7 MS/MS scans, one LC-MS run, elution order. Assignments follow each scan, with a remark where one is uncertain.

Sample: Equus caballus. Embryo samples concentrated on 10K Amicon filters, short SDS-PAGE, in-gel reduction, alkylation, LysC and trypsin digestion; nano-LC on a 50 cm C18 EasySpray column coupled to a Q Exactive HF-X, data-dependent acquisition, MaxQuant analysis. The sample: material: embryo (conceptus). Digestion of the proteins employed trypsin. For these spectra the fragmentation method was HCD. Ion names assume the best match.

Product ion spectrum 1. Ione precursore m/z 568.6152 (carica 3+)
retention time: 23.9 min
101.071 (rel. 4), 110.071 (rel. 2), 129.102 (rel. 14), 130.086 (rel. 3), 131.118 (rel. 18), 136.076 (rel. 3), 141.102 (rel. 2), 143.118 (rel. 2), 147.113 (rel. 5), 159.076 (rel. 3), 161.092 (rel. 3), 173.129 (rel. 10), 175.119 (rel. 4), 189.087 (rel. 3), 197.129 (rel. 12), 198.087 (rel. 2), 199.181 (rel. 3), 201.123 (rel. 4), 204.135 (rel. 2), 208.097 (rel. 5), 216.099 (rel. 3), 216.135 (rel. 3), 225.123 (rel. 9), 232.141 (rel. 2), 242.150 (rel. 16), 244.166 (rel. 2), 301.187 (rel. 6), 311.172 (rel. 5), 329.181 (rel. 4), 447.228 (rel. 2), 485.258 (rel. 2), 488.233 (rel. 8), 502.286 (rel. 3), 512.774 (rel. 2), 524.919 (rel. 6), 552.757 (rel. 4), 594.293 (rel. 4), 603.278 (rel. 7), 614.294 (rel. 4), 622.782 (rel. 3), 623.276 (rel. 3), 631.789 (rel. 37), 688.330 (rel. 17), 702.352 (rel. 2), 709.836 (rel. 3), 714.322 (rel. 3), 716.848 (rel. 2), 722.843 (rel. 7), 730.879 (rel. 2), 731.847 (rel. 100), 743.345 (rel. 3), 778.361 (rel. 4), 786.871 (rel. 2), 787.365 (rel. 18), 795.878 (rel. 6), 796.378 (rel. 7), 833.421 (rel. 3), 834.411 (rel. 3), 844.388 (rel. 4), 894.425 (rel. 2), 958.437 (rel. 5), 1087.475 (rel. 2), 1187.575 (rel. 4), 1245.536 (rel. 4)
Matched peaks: no assignments
Leading candidate: unknown
Neutral mass: 1702.824 Da

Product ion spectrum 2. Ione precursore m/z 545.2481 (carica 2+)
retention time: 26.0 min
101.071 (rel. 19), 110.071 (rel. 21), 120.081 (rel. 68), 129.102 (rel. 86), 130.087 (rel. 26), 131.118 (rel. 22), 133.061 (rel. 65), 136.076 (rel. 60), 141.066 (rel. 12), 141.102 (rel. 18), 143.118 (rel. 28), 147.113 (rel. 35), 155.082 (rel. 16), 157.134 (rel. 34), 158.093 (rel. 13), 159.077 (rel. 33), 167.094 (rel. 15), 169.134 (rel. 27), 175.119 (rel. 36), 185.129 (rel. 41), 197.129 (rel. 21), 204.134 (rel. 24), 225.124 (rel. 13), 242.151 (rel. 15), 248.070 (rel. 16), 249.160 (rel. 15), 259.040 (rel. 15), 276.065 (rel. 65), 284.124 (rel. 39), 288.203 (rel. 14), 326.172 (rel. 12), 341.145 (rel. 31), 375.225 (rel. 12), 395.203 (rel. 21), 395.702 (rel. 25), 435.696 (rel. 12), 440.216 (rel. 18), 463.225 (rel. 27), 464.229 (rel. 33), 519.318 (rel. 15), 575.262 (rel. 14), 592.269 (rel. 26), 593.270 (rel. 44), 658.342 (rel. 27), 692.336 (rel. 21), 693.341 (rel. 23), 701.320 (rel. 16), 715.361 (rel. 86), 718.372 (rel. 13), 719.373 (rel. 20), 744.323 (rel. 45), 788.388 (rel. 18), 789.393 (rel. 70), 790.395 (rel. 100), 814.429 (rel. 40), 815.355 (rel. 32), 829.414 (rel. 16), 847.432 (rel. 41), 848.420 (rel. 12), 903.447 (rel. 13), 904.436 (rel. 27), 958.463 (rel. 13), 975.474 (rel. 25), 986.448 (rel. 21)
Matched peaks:
y6+ 715.36
y1-H2O+ 129.10
b2+ 276.07
y7+ 814.43
y1+ 147.11
y5+ 658.34
y1-NH3+ 130.09
a2+ 248.07
y3+ 375.23
Leading candidate: DC[Carbamidomethyl]VGPE[Carbamidomethyl]VEK, 0.70
Neutral mass: 1088.482 Da

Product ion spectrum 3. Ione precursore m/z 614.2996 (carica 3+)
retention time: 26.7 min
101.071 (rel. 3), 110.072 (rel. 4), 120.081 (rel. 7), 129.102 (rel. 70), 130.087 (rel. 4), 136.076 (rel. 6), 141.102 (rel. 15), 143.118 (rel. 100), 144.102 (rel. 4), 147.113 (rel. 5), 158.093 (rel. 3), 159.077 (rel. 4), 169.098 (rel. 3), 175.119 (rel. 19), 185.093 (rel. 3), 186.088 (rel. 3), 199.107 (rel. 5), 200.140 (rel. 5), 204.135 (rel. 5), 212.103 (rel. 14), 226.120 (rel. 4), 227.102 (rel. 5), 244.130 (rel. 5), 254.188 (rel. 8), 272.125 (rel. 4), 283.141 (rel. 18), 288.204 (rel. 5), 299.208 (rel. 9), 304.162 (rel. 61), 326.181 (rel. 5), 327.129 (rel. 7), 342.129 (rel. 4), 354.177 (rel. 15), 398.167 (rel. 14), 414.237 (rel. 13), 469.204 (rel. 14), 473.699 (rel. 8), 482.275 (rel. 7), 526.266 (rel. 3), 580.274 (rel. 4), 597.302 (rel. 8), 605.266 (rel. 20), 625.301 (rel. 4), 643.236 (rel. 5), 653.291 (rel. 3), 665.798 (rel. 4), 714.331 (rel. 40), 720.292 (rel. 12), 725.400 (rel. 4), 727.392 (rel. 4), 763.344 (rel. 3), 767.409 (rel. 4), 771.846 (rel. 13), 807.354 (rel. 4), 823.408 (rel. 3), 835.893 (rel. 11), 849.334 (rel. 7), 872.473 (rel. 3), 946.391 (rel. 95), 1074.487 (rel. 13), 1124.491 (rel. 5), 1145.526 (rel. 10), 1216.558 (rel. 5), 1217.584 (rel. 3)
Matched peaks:
a1+ 143.12
y7+ 946.39
y2+ 304.16
y12++ 714.33
y4+ 605.27
y1+ 175.12
internal PNA 283.14
internal PNAA 354.18
b2-H2O++ 141.10
internal DPNA 398.17
internal PN 212.10
y13++ 771.85
y8+ 1074.49
b3+ 414.24
y5+ 720.29
y14++ 835.89
y9+ 1145.53
b2+ 299.21
y7++ 473.70
y6+ 849.33
internal PNAAK 482.28
internal DPN 327.13
y10+ 1216.56
b3-NH3++ 199.11
internal PEDWD 643.24
internal PE 227.10
internal KD 244.13
internal AK 200.14
b7+ 767.41
y11++ 665.80
internal PED 342.13
internal NA 186.09
y1-NH3+ 158.09
Leading candidate: [Carbamidomethyl]-IKDPNAAKPEDWDER, 0.85
Chemical formula: C79H121N23O28; Monoisotopic mass: 1839.8751 Da; Precursor error: +1.0 ppm; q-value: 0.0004; Neutral mass: 1839.877 Da

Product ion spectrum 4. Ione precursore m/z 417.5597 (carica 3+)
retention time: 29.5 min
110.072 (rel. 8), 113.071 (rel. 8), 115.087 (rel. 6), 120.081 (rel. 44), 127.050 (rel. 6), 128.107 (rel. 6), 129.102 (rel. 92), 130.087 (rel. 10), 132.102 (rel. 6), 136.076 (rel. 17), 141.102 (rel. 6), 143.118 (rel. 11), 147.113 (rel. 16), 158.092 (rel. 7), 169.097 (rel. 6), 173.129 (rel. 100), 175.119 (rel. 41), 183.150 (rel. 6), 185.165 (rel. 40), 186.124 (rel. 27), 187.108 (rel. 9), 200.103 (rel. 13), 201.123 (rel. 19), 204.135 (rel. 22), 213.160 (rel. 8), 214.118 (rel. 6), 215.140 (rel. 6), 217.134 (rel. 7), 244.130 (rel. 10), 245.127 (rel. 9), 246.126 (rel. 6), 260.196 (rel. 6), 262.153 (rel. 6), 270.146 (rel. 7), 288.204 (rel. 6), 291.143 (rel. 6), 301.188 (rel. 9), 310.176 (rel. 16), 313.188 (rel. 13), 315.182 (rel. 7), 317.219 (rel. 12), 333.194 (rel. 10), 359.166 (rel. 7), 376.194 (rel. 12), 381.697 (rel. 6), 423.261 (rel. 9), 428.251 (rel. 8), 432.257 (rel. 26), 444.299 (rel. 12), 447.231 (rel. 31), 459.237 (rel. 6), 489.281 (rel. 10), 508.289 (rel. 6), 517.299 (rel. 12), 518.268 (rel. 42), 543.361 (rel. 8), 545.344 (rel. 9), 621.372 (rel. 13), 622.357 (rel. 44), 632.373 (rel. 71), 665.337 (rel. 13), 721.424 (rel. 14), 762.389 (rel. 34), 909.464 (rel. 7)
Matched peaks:
a1+ 129.10
imm. F 120.08
y5+ 518.27
y1+ 175.12
y7+ 762.39
y4+ 447.23
a2+ 186.12
y6+ 665.34
y3+ 376.19
b4+ 489.28
internal GKF 333.19
y2-NH3+ 245.13
y1-NH3+ 158.09
y8+ 909.46
y3-NH3+ 359.17
y7++ 381.70
y2+ 262.15
b2+ 214.12
Leading candidate: [Carbamidomethyl]-VGKFPFAANSR, 0.70
Neutral mass: 1249.657 Da

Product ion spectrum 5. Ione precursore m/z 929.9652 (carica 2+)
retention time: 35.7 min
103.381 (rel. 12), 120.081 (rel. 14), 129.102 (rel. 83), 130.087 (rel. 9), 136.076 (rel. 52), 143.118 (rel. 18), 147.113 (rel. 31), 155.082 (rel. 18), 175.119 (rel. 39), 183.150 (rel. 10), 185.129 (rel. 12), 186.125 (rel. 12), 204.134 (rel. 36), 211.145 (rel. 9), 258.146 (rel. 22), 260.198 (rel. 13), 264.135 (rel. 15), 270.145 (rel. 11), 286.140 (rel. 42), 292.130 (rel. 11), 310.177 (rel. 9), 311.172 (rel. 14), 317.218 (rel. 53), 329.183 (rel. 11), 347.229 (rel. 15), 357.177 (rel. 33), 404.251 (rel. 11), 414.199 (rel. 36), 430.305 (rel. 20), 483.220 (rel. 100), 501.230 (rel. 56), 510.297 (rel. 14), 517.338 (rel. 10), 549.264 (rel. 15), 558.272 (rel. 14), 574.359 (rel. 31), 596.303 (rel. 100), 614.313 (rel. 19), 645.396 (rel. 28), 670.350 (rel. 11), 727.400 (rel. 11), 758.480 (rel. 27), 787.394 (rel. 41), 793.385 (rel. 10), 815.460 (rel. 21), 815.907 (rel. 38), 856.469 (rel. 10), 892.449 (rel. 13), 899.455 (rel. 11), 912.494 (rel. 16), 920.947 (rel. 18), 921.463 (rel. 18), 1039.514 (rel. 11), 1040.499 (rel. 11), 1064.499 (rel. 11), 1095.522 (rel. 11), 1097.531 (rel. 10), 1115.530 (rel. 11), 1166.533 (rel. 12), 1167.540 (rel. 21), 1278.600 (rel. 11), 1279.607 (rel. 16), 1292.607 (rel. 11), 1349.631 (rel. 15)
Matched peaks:
y1-H2O+ 129.10
imm. Y 136.08
b2+ 286.14
y13++ 787.39
internal NEL 357.18
y1+ 147.11
a2+ 258.15
precursor-NH3++ 921.46
precursor-H2O++ 920.95
b10+ M+1 1279.61
b9-H2O++ 549.26
b11+ 1349.63
y3+ 347.23
b9++ 558.27
y4+ 510.30
y2+ 260.20
b10+ 1278.60
b9+ 1115.53
b7+ 899.46
b9-H2O+ 1097.53
y1-NH3+ 130.09
Leading candidate: ID[Carbamidomethyl]TRNELESYAYSLK, 0.45; else [Carbamidomethyl]-IDTRNELESYAYSLK, 0.25
Neutral mass: 1857.916 Da

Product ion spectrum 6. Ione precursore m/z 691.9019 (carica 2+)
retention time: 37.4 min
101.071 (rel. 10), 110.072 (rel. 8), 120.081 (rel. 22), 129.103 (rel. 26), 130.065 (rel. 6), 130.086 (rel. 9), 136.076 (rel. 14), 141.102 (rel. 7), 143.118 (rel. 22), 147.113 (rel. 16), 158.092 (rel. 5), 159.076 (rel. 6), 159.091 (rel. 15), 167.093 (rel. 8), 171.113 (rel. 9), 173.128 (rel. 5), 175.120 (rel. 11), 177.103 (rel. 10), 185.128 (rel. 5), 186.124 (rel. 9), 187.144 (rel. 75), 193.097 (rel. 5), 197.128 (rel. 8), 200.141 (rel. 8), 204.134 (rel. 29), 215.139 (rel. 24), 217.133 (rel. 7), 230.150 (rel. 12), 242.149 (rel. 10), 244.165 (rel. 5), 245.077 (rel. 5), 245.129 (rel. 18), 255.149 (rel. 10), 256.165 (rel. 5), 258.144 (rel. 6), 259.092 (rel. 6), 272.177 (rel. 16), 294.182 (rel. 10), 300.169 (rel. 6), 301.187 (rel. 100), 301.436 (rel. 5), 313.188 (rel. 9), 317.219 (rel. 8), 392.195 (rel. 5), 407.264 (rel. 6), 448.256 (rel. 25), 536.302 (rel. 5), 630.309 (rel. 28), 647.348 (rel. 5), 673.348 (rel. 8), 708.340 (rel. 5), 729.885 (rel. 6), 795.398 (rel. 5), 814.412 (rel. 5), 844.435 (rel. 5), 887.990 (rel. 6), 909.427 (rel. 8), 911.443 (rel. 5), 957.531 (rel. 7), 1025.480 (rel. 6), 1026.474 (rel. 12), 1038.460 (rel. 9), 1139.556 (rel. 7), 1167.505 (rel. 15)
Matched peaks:
y5+ 630.31
y1-H2O+ 129.10
a2+ 143.12
y1+ 147.11
b3+ 242.15
y1-NH3+ 130.09
b2+ 171.11
b4+ 313.19
y8+ 957.53
y2-H2O+ 258.14
y7+ 844.44
Leading candidate: AVAALLTIPE[Carbamidomethyl]AEK, 0.35
Neutral mass: 1381.789 Da

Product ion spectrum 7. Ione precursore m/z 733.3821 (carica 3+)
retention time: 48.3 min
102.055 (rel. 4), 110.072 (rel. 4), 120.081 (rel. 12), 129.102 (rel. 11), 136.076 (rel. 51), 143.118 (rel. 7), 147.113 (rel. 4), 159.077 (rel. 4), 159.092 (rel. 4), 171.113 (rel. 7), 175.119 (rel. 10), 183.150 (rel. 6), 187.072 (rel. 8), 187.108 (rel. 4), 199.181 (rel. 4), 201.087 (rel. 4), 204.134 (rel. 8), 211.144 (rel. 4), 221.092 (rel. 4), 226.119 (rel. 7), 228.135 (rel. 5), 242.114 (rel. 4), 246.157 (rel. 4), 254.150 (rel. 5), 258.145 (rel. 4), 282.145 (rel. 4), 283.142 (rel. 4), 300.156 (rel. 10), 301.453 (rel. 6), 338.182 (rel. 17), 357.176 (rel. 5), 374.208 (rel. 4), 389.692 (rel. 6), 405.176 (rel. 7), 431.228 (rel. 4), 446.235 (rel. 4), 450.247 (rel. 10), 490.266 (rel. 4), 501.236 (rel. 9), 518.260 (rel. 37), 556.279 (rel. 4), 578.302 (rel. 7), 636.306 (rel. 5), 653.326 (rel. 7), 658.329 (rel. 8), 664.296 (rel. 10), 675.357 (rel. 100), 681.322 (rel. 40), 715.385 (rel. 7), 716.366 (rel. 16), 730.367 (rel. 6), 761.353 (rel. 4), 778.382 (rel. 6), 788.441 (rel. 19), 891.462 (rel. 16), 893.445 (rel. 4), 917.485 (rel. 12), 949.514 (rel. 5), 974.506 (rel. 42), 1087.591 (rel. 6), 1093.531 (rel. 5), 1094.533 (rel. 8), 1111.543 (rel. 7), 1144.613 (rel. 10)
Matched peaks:
y6+ 675.36
imm. Y 136.08
y9+ 974.51
b5+ 681.32
b4+ 518.26
y7+ 788.44
y6++ 338.18
b7+ 891.46
y8+ 917.49
imm. F 120.08
y1+ 175.12
y4+ 450.25
y11+ 1144.61
internal LGE 300.16
y6-NH3+ 658.33
internal GE 187.07
b9+ 1111.54
a5+ 653.33
internal PQ 226.12
y5+ 578.30
internal GL-CO 143.12
internal GL 171.11
b3+ 405.18
b6+ 778.38
internal PL-CO 183.15
y10+ 1087.59
internal GLGE 357.18
internal GLG 228.14
b9-H2O+ 1093.53
internal PLYG 431.23
b2+ 242.11
internal PYL 374.21
a4+ 490.27
internal LGE-H2O 282.15
y2+ 246.16
internal PQG 283.14
internal YG 221.09
imm. E 102.06
internal GE-CO 159.08
internal PL 211.14
Leading candidate: [Carbamidomethyl]-SPYLYPLYGLGELPQGFAR, 0.70
Neutral mass: 2197.124 Da